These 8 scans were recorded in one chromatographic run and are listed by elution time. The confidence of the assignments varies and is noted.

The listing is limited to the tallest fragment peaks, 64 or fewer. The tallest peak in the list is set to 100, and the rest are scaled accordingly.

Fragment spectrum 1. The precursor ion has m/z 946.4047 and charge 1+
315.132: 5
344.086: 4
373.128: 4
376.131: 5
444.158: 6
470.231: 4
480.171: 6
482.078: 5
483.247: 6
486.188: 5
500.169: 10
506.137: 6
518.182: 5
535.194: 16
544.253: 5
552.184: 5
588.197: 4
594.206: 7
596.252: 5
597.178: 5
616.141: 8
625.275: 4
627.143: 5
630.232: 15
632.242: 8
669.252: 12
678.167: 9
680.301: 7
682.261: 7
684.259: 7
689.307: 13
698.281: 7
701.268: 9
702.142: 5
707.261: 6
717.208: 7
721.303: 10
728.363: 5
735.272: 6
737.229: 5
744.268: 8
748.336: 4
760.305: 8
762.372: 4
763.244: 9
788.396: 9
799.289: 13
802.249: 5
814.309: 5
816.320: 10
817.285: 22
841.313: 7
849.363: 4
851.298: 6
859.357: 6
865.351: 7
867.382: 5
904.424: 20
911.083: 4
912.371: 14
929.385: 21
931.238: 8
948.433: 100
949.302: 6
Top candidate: GEAEGGEANL (probable)
Peaks accounted for:
315.132: 5 unassigned
344.086: 4 unassigned
373.128: 4 unassigned
376.131: 5 unassigned
444.158: 6 b5
470.231: 4 unassigned
480.171: 6 unassigned
482.078: 5 unassigned
483.247: 6 unassigned
486.188: 5 unassigned
500.169: 10 unassigned
506.137: 6 unassigned
518.182: 5 unassigned
535.194: 16 unassigned
544.253: 5 unassigned
552.184: 5 unassigned
588.197: 4 unassigned
594.206: 7 unassigned
596.252: 5 unassigned
597.178: 5 unassigned
616.141: 8 unassigned
625.275: 4 unassigned
627.143: 5 unassigned
630.232: 15 b7
632.242: 8 unassigned
669.252: 12 unassigned
678.167: 9 unassigned
680.301: 7 unassigned
682.261: 7 unassigned
684.259: 7 unassigned
689.307: 13 y7
698.281: 7 unassigned
701.268: 9 b8
702.142: 5 unassigned
707.261: 6 unassigned
717.208: 7 unassigned
721.303: 10 unassigned
728.363: 5 unassigned
735.272: 6 unassigned
737.229: 5 unassigned
744.268: 8 unassigned
748.336: 4 unassigned
760.305: 8 unassigned
762.372: 4 unassigned
763.244: 9 unassigned
788.396: 9 unassigned
799.289: 13 unassigned
802.249: 5 unassigned
814.309: 5 unassigned
816.320: 10 unassigned
817.285: 22 unassigned
841.313: 7 unassigned
849.363: 4 unassigned
851.298: 6 unassigned
859.357: 6 unassigned
865.351: 7 unassigned
867.382: 5 unassigned
904.424: 20 unassigned
911.083: 4 unassigned
912.371: 14 unassigned
929.385: 21 precursor-NH3
931.238: 8 unassigned
948.433: 100 unassigned
949.302: 6 unassigned

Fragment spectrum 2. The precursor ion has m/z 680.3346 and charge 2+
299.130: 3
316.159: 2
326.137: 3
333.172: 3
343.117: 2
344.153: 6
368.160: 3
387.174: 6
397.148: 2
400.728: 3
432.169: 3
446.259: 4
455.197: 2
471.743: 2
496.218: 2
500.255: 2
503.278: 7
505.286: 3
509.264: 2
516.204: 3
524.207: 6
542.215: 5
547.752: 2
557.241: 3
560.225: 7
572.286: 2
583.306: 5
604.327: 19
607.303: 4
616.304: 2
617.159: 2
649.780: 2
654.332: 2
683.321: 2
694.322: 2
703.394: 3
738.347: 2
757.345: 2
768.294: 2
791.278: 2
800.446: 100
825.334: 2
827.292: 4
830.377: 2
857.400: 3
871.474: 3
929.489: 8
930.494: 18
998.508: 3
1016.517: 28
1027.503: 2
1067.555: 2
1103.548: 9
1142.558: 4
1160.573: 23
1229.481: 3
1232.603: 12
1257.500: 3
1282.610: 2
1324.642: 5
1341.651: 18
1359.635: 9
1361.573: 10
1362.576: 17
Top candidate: unknown

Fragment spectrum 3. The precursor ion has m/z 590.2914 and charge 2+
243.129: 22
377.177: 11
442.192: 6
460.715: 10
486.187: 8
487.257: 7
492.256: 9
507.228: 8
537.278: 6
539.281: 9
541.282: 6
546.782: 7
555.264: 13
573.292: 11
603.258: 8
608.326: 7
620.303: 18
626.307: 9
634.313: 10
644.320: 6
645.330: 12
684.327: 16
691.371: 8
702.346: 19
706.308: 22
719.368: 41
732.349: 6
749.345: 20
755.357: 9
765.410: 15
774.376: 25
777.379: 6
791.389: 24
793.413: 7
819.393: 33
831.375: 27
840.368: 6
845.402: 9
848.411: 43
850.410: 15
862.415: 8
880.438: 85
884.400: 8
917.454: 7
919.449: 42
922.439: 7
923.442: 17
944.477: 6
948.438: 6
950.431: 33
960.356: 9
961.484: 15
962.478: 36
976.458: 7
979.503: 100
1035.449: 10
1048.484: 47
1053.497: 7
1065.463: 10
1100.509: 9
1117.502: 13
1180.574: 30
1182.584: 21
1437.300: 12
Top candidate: no reliable match

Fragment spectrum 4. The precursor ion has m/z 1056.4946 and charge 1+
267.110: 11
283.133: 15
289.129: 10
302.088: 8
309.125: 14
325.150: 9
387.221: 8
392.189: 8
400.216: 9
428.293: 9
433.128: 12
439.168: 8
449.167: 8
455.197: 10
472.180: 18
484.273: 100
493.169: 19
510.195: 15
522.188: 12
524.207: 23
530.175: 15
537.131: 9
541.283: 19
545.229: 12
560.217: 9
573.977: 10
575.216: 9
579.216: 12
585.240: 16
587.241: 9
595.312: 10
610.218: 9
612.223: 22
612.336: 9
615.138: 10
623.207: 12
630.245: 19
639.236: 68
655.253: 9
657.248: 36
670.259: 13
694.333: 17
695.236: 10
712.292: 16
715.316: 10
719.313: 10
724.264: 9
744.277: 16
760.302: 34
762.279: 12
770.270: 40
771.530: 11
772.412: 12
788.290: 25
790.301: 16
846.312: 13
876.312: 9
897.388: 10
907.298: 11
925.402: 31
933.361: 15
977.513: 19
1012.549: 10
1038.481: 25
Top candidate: WEEAGPPSAL (probable)
Peaks accounted for:
267.110: 11 unassigned
283.133: 15 unassigned
289.129: 10 unassigned
302.088: 8 unassigned
309.125: 14 unassigned
325.150: 9 unassigned
387.221: 8 y4
392.189: 8 unassigned
400.216: 9 unassigned
428.293: 9 unassigned
433.128: 12 unassigned
439.168: 8 unassigned
449.167: 8 unassigned
455.197: 10 unassigned
472.180: 18 unassigned
484.273: 100 y5
493.169: 19 unassigned
510.195: 15 unassigned
522.188: 12 unassigned
524.207: 23 unassigned
530.175: 15 unassigned
537.131: 9 unassigned
541.283: 19 y6
545.229: 12 unassigned
560.217: 9 unassigned
573.977: 10 unassigned
575.216: 9 unassigned
579.216: 12 unassigned
585.240: 16 unassigned
587.241: 9 unassigned
595.312: 10 unassigned
610.218: 9 unassigned
612.223: 22 unassigned
612.336: 9 y7
615.138: 10 unassigned
623.207: 12 unassigned
630.245: 19 unassigned
639.236: 68 unassigned
655.253: 9 unassigned
657.248: 36 unassigned
670.259: 13 b6
694.333: 17 unassigned
695.236: 10 unassigned
712.292: 16 unassigned
715.316: 10 unassigned
719.313: 10 unassigned
724.264: 9 unassigned
744.277: 16 unassigned
760.302: 34 unassigned
762.279: 12 unassigned
770.270: 40 unassigned
771.530: 11 unassigned
772.412: 12 unassigned
788.290: 25 unassigned
790.301: 16 unassigned
846.312: 13 unassigned
876.312: 9 unassigned
897.388: 10 unassigned
907.298: 11 unassigned
925.402: 31 b9
933.361: 15 unassigned
977.513: 19 unassigned
1012.549: 10 unassigned
1038.481: 25 precursor-H2O

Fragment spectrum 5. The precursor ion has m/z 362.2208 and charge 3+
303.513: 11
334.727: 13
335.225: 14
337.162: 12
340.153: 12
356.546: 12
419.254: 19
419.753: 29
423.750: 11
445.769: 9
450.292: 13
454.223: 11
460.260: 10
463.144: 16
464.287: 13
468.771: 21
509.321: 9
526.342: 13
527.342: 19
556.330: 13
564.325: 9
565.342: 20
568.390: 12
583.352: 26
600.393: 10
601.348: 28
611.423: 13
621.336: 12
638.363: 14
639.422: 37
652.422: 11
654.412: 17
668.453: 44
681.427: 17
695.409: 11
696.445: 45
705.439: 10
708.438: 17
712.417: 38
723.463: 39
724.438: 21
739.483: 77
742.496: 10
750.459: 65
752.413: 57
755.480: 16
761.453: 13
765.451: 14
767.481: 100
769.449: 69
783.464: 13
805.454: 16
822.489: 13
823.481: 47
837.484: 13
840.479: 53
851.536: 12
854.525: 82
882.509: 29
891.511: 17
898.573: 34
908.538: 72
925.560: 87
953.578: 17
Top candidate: WILLGLAWL (probable) or LPITGTSVALL (outside chance)
The fragments do not clearly separate these candidates.
Peaks accounted for, taking the likeliest candidate:
303.513: 11 unassigned
334.727: 13 unassigned
335.225: 14 unassigned
337.162: 12 unassigned
340.153: 12 unassigned
356.546: 12 precursor-NH3+++
419.254: 19 unassigned
419.753: 29 unassigned
423.750: 11 unassigned
445.769: 9 unassigned
450.292: 13 unassigned
454.223: 11 unassigned
460.260: 10 unassigned
463.144: 16 unassigned
464.287: 13 unassigned
468.771: 21 unassigned
509.321: 9 unassigned
526.342: 13 b4
527.342: 19 unassigned
556.330: 13 unassigned
564.325: 9 unassigned
565.342: 20 b5-H2O
568.390: 12 unassigned
583.352: 26 b5
600.393: 10 unassigned
601.348: 28 unassigned
611.423: 13 unassigned
621.336: 12 unassigned
638.363: 14 unassigned
639.422: 37 unassigned
652.422: 11 unassigned
654.412: 17 unassigned
668.453: 44 a6
681.427: 17 unassigned
695.409: 11 unassigned
696.445: 45 b6
705.439: 10 unassigned
708.438: 17 unassigned
712.417: 38 unassigned
723.463: 39 unassigned
724.438: 21 unassigned
739.483: 77 a7
742.496: 10 unassigned
750.459: 65 unassigned
752.413: 57 unassigned
755.480: 16 unassigned
761.453: 13 unassigned
765.451: 14 unassigned
767.481: 100 b7
769.449: 69 unassigned
783.464: 13 unassigned
805.454: 16 unassigned
822.489: 13 unassigned
823.481: 47 unassigned
837.484: 13 unassigned
840.479: 53 unassigned
851.536: 12 unassigned
854.525: 82 unassigned
882.509: 29 unassigned
891.511: 17 unassigned
898.573: 34 y8
908.538: 72 unassigned
925.560: 87 a8
953.578: 17 b8

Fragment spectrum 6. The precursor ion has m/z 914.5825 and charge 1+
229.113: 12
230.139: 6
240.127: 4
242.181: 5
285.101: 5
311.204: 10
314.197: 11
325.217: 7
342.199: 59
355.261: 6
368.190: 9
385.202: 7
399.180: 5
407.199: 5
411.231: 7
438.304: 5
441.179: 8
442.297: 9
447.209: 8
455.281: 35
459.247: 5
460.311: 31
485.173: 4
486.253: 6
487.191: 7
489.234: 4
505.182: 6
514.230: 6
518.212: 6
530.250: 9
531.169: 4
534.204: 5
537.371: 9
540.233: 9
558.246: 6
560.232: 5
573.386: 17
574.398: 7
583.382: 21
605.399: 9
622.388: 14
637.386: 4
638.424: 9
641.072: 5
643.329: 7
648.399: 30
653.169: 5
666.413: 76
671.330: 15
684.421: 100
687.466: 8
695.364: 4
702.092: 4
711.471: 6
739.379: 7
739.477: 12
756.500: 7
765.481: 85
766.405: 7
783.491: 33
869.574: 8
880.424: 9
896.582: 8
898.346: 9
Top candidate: DIILKTVL (probable)
Peaks accounted for:
229.113: 12 b2
230.139: 6 unassigned
240.127: 4 unassigned
242.181: 5 int. LK
285.101: 5 unassigned
311.204: 10 unassigned
314.197: 11 a3
325.217: 7 unassigned
342.199: 59 b3
355.261: 6 int. ILK
368.190: 9 unassigned
385.202: 7 unassigned
399.180: 5 unassigned
407.199: 5 unassigned
411.231: 7 unassigned
438.304: 5 unassigned
441.179: 8 unassigned
442.297: 9 y4-H2O
447.209: 8 unassigned
455.281: 35 b4
459.247: 5 unassigned
460.311: 31 y4
485.173: 4 unassigned
486.253: 6 unassigned
487.191: 7 unassigned
489.234: 4 unassigned
505.182: 6 unassigned
514.230: 6 unassigned
518.212: 6 unassigned
530.250: 9 unassigned
531.169: 4 unassigned
534.204: 5 unassigned
537.371: 9 unassigned
540.233: 9 unassigned
558.246: 6 unassigned
560.232: 5 unassigned
573.386: 17 y5
574.398: 7 y5 M+1
583.382: 21 b5
605.399: 9 unassigned
622.388: 14 unassigned
637.386: 4 unassigned
638.424: 9 unassigned
641.072: 5 unassigned
643.329: 7 unassigned
648.399: 30 unassigned
653.169: 5 unassigned
666.413: 76 b6-H2O
671.330: 15 unassigned
684.421: 100 b6
687.466: 8 unassigned
695.364: 4 unassigned
702.092: 4 unassigned
711.471: 6 unassigned
739.379: 7 unassigned
739.477: 12 unassigned
756.500: 7 unassigned
765.481: 85 b7-H2O
766.405: 7 unassigned
783.491: 33 b7
869.574: 8 unassigned
880.424: 9 unassigned
896.582: 8 precursor-H2O
898.346: 9 unassigned

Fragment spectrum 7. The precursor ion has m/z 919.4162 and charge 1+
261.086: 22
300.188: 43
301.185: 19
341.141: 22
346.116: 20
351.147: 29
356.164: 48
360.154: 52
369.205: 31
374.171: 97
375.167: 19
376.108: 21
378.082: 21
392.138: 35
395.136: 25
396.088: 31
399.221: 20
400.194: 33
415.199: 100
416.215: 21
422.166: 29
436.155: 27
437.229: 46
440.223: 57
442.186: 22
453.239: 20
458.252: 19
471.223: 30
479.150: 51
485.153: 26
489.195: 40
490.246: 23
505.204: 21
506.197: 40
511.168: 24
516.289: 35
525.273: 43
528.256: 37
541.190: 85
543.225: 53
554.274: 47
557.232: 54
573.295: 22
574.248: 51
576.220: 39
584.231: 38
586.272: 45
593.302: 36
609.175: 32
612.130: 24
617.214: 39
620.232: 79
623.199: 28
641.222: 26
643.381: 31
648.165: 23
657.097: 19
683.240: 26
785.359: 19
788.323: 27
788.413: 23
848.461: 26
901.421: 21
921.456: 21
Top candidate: MELMDPAL (probable)
Peaks accounted for:
261.086: 22 b2
300.188: 43 y3
301.185: 19 unassigned
341.141: 22 unassigned
346.116: 20 unassigned
351.147: 29 unassigned
356.164: 48 unassigned
360.154: 52 unassigned
369.205: 31 unassigned
374.171: 97 b3
375.167: 19 unassigned
376.108: 21 unassigned
378.082: 21 unassigned
392.138: 35 unassigned
395.136: 25 unassigned
396.088: 31 unassigned
399.221: 20 unassigned
400.194: 33 unassigned
415.199: 100 unassigned
416.215: 21 unassigned
422.166: 29 unassigned
436.155: 27 unassigned
437.229: 46 unassigned
440.223: 57 unassigned
442.186: 22 unassigned
453.239: 20 unassigned
458.252: 19 unassigned
471.223: 30 unassigned
479.150: 51 unassigned
485.153: 26 unassigned
489.195: 40 unassigned
490.246: 23 unassigned
505.204: 21 b4
506.197: 40 unassigned
511.168: 24 unassigned
516.289: 35 unassigned
525.273: 43 unassigned
528.256: 37 unassigned
541.190: 85 unassigned
543.225: 53 unassigned
554.274: 47 unassigned
557.232: 54 unassigned
573.295: 22 unassigned
574.248: 51 unassigned
576.220: 39 unassigned
584.231: 38 unassigned
586.272: 45 unassigned
593.302: 36 unassigned
609.175: 32 unassigned
612.130: 24 unassigned
617.214: 39 unassigned
620.232: 79 b5
623.199: 28 unassigned
641.222: 26 unassigned
643.381: 31 unassigned
648.165: 23 unassigned
657.097: 19 unassigned
683.240: 26 unassigned
785.359: 19 unassigned
788.323: 27 b7
788.413: 23 unassigned
848.461: 26 unassigned
901.421: 21 precursor-H2O
921.456: 21 unassigned

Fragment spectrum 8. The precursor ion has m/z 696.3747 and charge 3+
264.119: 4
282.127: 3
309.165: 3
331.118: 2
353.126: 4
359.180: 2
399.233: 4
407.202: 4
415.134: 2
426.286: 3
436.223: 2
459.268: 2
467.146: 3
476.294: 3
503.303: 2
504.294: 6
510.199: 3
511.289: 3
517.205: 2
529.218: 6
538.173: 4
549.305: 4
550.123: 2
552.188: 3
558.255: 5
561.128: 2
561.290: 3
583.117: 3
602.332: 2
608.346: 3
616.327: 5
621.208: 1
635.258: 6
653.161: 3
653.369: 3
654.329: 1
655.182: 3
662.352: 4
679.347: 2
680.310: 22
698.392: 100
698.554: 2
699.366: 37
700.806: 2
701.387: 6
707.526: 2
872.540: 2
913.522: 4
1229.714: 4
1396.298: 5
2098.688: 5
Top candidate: none found

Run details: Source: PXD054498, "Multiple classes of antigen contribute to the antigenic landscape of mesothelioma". This sample is of Homo sapiens origin. The peptides under study were measured in the absence of a protease digestion step. MS instrument: Bruker Daltonics timsTOF series.